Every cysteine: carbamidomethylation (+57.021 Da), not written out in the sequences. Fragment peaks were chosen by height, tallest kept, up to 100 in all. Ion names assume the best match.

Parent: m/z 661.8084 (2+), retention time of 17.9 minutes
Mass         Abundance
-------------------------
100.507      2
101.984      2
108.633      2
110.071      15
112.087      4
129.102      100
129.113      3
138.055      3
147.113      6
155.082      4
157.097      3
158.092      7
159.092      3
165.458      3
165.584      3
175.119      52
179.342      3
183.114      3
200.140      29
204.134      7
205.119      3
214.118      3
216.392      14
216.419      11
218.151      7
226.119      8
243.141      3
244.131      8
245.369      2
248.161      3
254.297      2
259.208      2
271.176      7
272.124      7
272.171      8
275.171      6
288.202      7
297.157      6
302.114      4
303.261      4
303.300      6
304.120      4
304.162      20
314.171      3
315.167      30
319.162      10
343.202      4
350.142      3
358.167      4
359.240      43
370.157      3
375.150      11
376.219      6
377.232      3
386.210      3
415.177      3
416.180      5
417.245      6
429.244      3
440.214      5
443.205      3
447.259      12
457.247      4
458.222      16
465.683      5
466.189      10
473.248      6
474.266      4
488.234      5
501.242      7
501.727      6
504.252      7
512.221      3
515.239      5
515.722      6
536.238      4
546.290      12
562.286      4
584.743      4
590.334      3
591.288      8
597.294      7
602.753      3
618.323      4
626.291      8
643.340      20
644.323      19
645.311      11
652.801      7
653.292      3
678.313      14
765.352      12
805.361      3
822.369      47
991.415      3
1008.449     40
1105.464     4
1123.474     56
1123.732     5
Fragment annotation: 175.119 [y1] | 504.252 [y5] | 591.288 [y6] | 678.313 [y7] | 765.352 [y8] | 822.369 [y9] | 1008.449 [y10] | 1123.474 [y11] | 626.291 [y12^2] | 200.140 [b2] | 315.167 [b3] | 501.242 [b4] | 158.092 [y1-17] | 991.415 [y10-17] | 1105.464 [y11-18] | 183.114 [b2-17] | 297.157 [b3-18] | 473.248 [a4] | 652.801 [precursor-18^2] | 653.292 [precursor-17^2] | 112.087 [Imm-R-17] | 129.113 [Imm-R] | 159.092 [Imm-W]
Peptide call: AKDWGSSSGSQGR (99%)
Modified residues: none; Chemical formula: C53H83N19O21; Calculated mass: 1321.6011 Da; Precursor error: +0.9 ppm; Backbone bonds with an ion: 9 of 12; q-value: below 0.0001; From protein: Disks large homolog 4 (DLG4, P78352); Protein's organism: Homo sapiens; Precursor neutral mass: 1321.602 Da

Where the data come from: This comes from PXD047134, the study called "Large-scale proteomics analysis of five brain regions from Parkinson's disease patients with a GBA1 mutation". The specimen is from Homo sapiens. Conditions of this sample: material: brain tissue; clinical group: idiopathic Parkinson's disease. Digestion: trypsin. Mass spectrometer Q Exactive HF, fragmentation HCD.